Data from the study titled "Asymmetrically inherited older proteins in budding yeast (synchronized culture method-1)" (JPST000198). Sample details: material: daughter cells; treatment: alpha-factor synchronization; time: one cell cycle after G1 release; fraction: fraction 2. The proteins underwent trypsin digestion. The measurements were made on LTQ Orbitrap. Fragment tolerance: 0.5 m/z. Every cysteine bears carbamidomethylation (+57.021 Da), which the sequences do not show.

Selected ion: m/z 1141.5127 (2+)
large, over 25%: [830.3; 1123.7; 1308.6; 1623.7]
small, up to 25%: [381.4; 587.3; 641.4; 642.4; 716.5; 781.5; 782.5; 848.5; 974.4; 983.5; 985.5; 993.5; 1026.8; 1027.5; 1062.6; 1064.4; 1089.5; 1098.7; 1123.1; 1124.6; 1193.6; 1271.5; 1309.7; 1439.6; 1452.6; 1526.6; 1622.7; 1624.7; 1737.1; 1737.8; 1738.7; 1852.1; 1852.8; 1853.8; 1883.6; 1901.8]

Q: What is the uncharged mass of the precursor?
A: Computed: 2281.011 Da. Method: (m/z − 1.00728) × 2.

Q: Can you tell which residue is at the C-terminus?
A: K = lysine.

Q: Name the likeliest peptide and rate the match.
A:
1. ASASIDNPSMDEAYNESLYAK[+6.0201]: 99%

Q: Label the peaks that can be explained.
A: 587.3 -> y5, 716.5 -> y6, 830.3 -> y7, 993.5 -> y8, 1064.4 -> y9, 1193.6 -> y10, 1308.6 -> y11, 1439.6 -> y12, 1526.6 -> y13, 1623.7 -> y14, 1737.8 -> y15, 1852.8 -> y16, 983.5 -> y17^2, 1026.8 -> y18^2, 1062.6 -> y19^2, 974.4 -> b10, 1089.5 -> b11, 1452.6 -> b14, 641.4 -> b7-18, 642.4 -> b7-17, 1271.5 -> b13-18, 1309.7 -> y11 13C, 1624.7 -> y14 13C, 1738.7 -> y15 13C, 1853.8 -> y16 13C